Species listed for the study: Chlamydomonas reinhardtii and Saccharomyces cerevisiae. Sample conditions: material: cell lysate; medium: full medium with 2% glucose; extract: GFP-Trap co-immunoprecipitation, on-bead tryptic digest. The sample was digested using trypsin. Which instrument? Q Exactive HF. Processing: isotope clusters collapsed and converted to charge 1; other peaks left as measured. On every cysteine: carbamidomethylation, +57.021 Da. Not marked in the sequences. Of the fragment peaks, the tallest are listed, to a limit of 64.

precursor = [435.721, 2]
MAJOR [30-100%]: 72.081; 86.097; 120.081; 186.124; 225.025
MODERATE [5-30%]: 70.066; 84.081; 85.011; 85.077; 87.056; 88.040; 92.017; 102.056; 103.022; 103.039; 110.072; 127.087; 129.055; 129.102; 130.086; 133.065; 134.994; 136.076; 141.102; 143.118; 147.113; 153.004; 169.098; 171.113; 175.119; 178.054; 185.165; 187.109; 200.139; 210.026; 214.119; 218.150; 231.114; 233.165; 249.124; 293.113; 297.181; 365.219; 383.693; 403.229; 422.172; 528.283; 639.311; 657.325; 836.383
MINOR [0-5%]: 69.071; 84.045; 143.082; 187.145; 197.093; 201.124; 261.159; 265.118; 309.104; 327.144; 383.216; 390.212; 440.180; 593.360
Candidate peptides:
* NVEYFAK, probability 99%
Matched intensity: 45%
Cleavages seen: 5 of 6
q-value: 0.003
Measured neutral mass: 869.427 Da
Residues the ladder does not order: N1-V2
What each peak is: 72.081 = Imm-V; 84.045 = Imm-E-H2O; 84.081 = Imm-K-NH3; 87.056 = a(1); 102.056 = Imm-E; 120.081 = Imm-F; 129.102 = y(1)-H2O; 130.086 = y(1)-NH3; 136.076 = Imm-Y; 147.113 = y(1); 186.124 = a(2); 197.093 = b(2)-NH3; 200.139 = y(2)-H2O; 201.124 = y(2)-NH3; 214.119 = b(2); 218.150 = y(2); 365.219 = y(3); 422.172 = int EYF-H2O; 440.180 = int EYF; 528.283 = y(4); 639.311 = y(5)-H2O; 657.325 = y(5)